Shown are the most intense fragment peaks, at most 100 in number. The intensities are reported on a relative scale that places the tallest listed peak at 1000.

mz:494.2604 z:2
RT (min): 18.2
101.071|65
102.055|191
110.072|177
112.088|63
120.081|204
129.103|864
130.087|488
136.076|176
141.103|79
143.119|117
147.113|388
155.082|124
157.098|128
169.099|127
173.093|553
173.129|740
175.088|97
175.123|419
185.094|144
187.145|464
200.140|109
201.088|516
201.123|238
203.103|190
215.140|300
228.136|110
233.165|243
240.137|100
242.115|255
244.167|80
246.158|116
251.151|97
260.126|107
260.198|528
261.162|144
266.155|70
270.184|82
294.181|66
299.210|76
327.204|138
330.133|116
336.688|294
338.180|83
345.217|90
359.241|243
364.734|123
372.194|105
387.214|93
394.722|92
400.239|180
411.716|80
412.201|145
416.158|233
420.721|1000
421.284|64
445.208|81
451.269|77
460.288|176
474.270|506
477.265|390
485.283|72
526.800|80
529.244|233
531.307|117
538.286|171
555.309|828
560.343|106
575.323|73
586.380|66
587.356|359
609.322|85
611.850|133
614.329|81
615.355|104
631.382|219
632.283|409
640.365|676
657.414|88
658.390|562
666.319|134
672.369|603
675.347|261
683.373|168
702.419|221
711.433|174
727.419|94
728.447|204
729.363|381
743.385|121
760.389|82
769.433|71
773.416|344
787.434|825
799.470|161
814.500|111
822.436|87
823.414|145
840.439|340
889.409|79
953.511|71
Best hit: AEEAIDAIR
Chance of being right: 99%
PTMs: none
Elemental formula: C41H70N12O16
Monoisotopic mass: 986.5033 Da
Backbone bonds with an ion: 6 of 8
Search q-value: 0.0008
Species: Nitratidesulfovibrio vulgaris
Neutral mass: 986.506 Da
Ions assigned: 102.055: imm(E); 112.088: imm(R-NH3); 173.093: a2; 175.123: y1; 201.088: b2; 294.181: y5++; 330.133: b3; 359.241: y3; 474.270: y4; 587.356: y5; 658.390: y6; 769.433: y7-H2O; 787.434: y7
Probably co-isolated: SIIHYDIK, charge 2, m/z 494.78; its peaks: 147.113: y1; 201.123: b2; 260.198: y2; 451.269: b4; 538.286: y4; 614.329: b5; 675.347: y5; 729.363: b6

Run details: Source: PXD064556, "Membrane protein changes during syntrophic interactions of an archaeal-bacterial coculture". The study covers Nitratidesulfovibrio vulgaris str. Hildenborough and Methanococcus maripaludis S2. Experimental condition: material: whole cells; medium: CCMA medium, anaerobic, 37 °C; time: stationary phase. The protease used was trypsin. Instrument: Orbitrap Exploris 480; fragmentation: HCD.